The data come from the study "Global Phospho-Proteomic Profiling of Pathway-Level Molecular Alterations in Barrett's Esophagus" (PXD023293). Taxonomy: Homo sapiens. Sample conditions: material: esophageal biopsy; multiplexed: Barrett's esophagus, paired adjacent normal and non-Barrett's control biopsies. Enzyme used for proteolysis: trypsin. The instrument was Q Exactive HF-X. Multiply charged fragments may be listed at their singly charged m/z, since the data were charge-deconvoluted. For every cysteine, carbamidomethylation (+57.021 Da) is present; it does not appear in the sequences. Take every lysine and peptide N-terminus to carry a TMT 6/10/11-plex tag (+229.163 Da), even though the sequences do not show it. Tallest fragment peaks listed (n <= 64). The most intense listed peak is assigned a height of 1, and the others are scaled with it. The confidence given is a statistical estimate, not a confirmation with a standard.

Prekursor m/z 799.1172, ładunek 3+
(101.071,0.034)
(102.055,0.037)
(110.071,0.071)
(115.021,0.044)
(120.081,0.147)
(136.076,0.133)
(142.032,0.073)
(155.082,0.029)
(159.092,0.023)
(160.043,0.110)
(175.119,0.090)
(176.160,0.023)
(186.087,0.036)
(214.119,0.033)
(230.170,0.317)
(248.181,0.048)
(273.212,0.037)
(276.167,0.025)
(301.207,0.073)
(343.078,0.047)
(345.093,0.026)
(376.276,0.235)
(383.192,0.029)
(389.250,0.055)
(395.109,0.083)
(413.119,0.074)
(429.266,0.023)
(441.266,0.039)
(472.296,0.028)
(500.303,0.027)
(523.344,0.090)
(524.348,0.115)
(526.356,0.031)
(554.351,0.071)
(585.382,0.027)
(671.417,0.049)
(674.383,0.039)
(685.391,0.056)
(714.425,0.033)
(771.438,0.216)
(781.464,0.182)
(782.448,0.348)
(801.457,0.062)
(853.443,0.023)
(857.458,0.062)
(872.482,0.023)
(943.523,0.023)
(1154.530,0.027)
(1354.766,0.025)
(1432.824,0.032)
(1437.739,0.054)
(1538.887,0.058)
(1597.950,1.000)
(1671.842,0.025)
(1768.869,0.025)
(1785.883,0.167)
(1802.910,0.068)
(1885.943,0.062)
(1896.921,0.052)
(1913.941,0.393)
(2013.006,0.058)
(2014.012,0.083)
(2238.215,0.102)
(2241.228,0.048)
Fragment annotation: [(175.119, "y(1)+ +R"), (276.167, "y(2)+ +T"), (1354.766, "y(9)+"), (1538.887, "y(11)+ +LA"), (301.207, "b(1)+ +A"), (429.266, "b(2)+ +Q"), (500.303, "b(3)+ +A"), (857.458, "b(6)+ +LED"), (273.212, "a(1)+"), (101.071, "immonium Q"), (102.055, "immonium E"), (120.081, "immonium F"), (230.170, "intact tag")]
First choice: AQALEDLAGFKELFQTR [0.90]
Modified residues: only the fixed ones; Chemical formula: C103[13C]8H177N25[15N]2O31; Error: -0.6 ppm; Backbone bonds with an ion: 7 of 16; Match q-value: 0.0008; Protein match: Proliferation marker protein Ki-67 (MKI67, P46013); Observed mass: 2394.330 Da; Residues the ladder does not order: L4-D6, L7-A8, G9-Q15